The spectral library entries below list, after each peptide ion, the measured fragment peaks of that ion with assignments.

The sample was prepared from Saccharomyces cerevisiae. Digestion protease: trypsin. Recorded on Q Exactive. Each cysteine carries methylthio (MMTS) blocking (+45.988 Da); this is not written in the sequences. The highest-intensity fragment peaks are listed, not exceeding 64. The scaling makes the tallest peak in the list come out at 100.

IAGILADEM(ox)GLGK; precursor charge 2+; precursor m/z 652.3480
242.149, 100 b3
129.102, 66 y1-H2O
949.461, 49 y9
185.128, 41 b2
327.238, 41 a4
836.378, 37 y8
143.118, 36
157.133, 36 a2
136.075, 34
885.467, 33 y9-CH4SO
120.081, 26
355.233, 24 b4
765.333, 23 y7
772.376, 23 y8-CH4SO
1079.522, 22
1119.555, 21
147.112, 16 y1
1055.559, 15
650.311, 13 y6
672.408, 11
110.071, 9
199.179, 9
130.086, 8 y1-NH3
226.153, 8
169.097, 7
374.239, 7 y4
204.133, 7 y2
175.118, 7
876.440, 7
102.055, 6 Imm-E
101.071, 6
964.497, 6
1076.522, 6
187.143, 6
254.147, 6
525.339, 5
701.341, 5 y7-CH4SO
341.179, 5
741.888, 5
521.274, 5 y5
141.102, 5
215.138, 5
207.112, 4
284.195, 4 int GIL
Confidence: almost certain, 99%

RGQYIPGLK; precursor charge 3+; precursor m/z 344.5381
335.168, 100
86.097, 21 Imm-L/I
84.081, 18 Imm-K-NH3
558.259, 13
334.676, 12
278.626, 10
422.239, 7
185.165, 7
199.180, 7
505.252, 3 b4
129.102, 3 y1-H2O
414.271, 3 y4
136.076, 3 Imm-Y
477.256, 3 a4
147.113, 3 y1
213.159, 3
204.134, 3
163.133, 2
514.270, 2
278.134, 2
342.187, 2 b3
155.081, 2
72.081, 2
275.171, 2
326.163, 2
535.324, 2
165.137, 1
120.081, 1
110.072, 1
287.640, 1
84.045, 1 Imm-Q-NH3
130.086, 1 y1-NH3
317.218, 1 y3
314.136, 1
227.175, 1
Confidence: almost certain, 99%

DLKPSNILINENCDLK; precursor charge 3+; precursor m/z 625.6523
768.425, 100 b7
881.346, 74 y7
655.341, 71 b6
136.075, 58
994.425, 56 y8
129.102, 43 y1-H2O
558.301, 31
260.196, 28 y2
881.510, 28 b8
201.123, 28 a2
653.393, 28
412.217, 24 int PSNI
540.310, 23
638.260, 23 y5
514.296, 22
147.113, 22 y1
428.284, 13
130.086, 12 y1-NH3
800.394, 12
751.396, 12 b7-NH3
767.301, 12 y6
175.119, 11
864.320, 11 y7-NH3
199.180, 11
750.415, 11 b7-H2O
571.348, 10
977.406, 10 y8-NH3
242.149, 10
799.401, 9
187.144, 9
229.116, 9 b2
177.101, 9
213.086, 8
892.307, 8
185.164, 8
524.222, 8 y4
1107.512, 8 y9
299.134, 8 int PSN
315.202, 8
759.396, 7
233.165, 7
249.097, 7
244.093, 7 int NE
213.158, 7
485.279, 7
201.068, 7
183.149, 6
211.142, 6
Confidence: almost certain, 99%

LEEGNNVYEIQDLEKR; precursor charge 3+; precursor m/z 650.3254
215.138, 100 a2
1193.611, 96 y9
243.133, 53 b2
1030.551, 46 y8
844.440, 43
901.511, 37 y7
788.425, 36 y6
201.122, 28 int DL-CO
136.075, 26 Imm-Y
183.112, 23
175.118, 23 y1
303.212, 23 y2
545.339, 23 y4
660.364, 22 y5
845.431, 19
942.449, 17
597.310, 16 y9^2
496.214, 15
957.519, 15
245.075, 14
211.107, 13
853.917, 12 y14^2
1292.678, 12 y10
925.419, 11
1071.493, 11
344.142, 10
432.257, 10 y3
229.117, 10 int DL
397.142, 10
286.113, 10 int GNN
187.143, 9
497.200, 9
625.247, 9
514.220, 9
293.112, 9 int YE
475.251, 9
415.153, 9 int EGNN
624.355, 8
197.127, 8
451.193, 8
771.403, 8 y6-NH3
398.130, 7
283.103, 7
787.414, 7
894.460, 7
469.204, 7
918.930, 6
451.259, 6 y7^2
689.382, 6
790.408, 6
380.119, 6
918.439, 6 y15^2
703.865, 6 y11^2
844.911, 6 y14-H2O^2
646.843, 6 y10^2
468.212, 5
172.071, 5 int GN
553.320, 5
1176.593, 5 y9-NH3
1012.544, 5 y8-H2O
422.723, 5
1053.487, 5
357.183, 5
434.166, 5
Confidence: almost certain, 99%